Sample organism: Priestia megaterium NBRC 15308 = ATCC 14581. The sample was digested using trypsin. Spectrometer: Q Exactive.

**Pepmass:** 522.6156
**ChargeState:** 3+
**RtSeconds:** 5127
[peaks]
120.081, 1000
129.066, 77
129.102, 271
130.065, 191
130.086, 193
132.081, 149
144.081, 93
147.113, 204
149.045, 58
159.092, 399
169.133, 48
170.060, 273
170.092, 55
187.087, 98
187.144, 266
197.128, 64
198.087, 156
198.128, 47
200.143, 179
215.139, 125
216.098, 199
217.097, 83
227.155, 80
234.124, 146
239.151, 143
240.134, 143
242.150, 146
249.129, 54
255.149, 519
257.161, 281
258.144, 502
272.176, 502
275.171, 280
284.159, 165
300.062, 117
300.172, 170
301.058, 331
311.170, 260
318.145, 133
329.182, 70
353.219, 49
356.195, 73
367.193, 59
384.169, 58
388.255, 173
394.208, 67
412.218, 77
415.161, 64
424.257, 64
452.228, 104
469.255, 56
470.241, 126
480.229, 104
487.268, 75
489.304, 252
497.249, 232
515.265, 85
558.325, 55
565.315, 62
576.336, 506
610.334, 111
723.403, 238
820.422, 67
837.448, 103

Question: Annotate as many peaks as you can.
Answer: 147.113 y1 | 275.171 y2 | 388.255 y3 | 489.304 y4 | 576.336 y5 | 723.403 y6 | 837.448 y7 | 300.172 b2 | 515.265 b5 | 129.102 y1-H2O | 130.086 y1-NH3 | 257.161 y2-H2O | 258.144 y2-NH3 | 558.325 y5-H2O | 820.422 y7-NH3 | 497.249 b5-H2O | 610.334 b6-H2O | 272.176 a2 | 487.268 a5 | 187.144 internal-TL-CO | 197.128 internal-TL-H2O | 198.087 internal-TN-H2O | 215.139 internal-TL | 216.098 internal-TN | 242.150 internal-IQ | 311.170 internal-LTN-H2O | 329.182 internal-LTN | 120.081 imm(F) | 159.092 imm(W)

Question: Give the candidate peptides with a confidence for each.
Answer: {"WLGGTLTNFSTIQK": "near certain, 99%"}

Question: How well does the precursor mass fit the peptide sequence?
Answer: Error 0.0 ppm vs. calculated m/z 522.6156.

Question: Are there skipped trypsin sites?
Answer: No, none.

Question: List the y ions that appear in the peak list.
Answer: y1, y2, y3, y4, y5, y6 and y7.